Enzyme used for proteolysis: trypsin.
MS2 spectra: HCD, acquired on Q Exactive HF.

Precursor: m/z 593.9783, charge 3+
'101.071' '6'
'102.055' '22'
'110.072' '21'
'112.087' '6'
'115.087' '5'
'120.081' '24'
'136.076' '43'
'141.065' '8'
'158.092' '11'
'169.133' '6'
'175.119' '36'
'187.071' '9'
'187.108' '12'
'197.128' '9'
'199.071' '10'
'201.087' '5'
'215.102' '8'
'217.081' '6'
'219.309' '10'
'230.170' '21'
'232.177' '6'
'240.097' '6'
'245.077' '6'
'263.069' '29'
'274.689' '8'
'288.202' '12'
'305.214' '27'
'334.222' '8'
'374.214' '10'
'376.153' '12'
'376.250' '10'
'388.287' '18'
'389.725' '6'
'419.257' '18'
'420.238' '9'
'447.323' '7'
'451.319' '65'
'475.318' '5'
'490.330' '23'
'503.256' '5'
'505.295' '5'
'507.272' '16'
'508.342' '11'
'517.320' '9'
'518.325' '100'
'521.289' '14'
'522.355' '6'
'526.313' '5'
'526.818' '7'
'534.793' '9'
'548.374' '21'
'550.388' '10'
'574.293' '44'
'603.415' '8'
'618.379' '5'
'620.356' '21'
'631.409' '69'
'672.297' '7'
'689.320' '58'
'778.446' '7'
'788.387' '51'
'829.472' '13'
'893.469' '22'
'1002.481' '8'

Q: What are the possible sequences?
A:
1. (tmtpro)-GGVIM(ox)DVVN(deam)AEQAR 99%

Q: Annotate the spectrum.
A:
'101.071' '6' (imm(Q))
'102.055' '22' (imm(E))
'110.072' '21' (none)
'112.087' '6' (imm(R-NH3))
'115.087' '5' (none)
'120.081' '24' (none)
'136.076' '43' (none)
'141.065' '8' (none)
'158.092' '11' (y1-NH3+)
'169.133' '6' (none)
'175.119' '36' (y1+)
'187.071' '9' (internal N(deam)A)
'187.108' '12' (internal DV-CO)
'197.128' '9' (none)
'199.071' '10' (none)
'201.087' '5' (internal AE)
'215.102' '8' (internal DV)
'217.081' '6' (none)
'219.309' '10' (none)
'230.170' '21' (none)
'232.177' '6' (none)
'240.097' '6' (none)
'245.077' '6' (none)
'263.069' '29' (internal M(ox)D)
'274.689' '8' (none)
'288.202' '12' (none)
'305.214' '27' (cleaved tag)
'334.222' '8' (none)
'374.214' '10' (y3+)
'376.153' '12' (internal IM(ox)D)
'376.250' '10' (none)
'388.287' '18' (none)
'389.725' '6' (none)
'419.257' '18' (b2+)
'420.238' '9' (none)
'447.323' '7' (none)
'451.319' '65' (none)
'475.318' '5' (none)
'490.330' '23' (a3+)
'503.256' '5' (y4+)
'505.295' '5' (none)
'507.272' '16' (none)
'508.342' '11' (none)
'517.320' '9' (none)
'518.325' '100' (b3+)
'521.289' '14' (none)
'522.355' '6' (none)
'526.313' '5' (none)
'526.818' '7' (none)
'534.793' '9' (none)
'548.374' '21' (none)
'550.388' '10' (none)
'574.293' '44' (y5+)
'603.415' '8' (a4+)
'618.379' '5' (none)
'620.356' '21' (none)
'631.409' '69' (b4+)
'672.297' '7' (y6-NH3+)
'689.320' '58' (y6+)
'778.446' '7' (b5+)
'788.387' '51' (y7+)
'829.472' '13' (b6-CH4SO+)
'893.469' '22' (b6+)
'1002.481' '8' (y9+)

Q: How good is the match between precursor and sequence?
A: Compared with the calculated m/z (593.9792), the error amounts to -1.5 ppm.

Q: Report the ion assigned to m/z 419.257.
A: The annotation at m/z 419.257 is b2+, which stands for the first 2 residues (GG), charge 1+.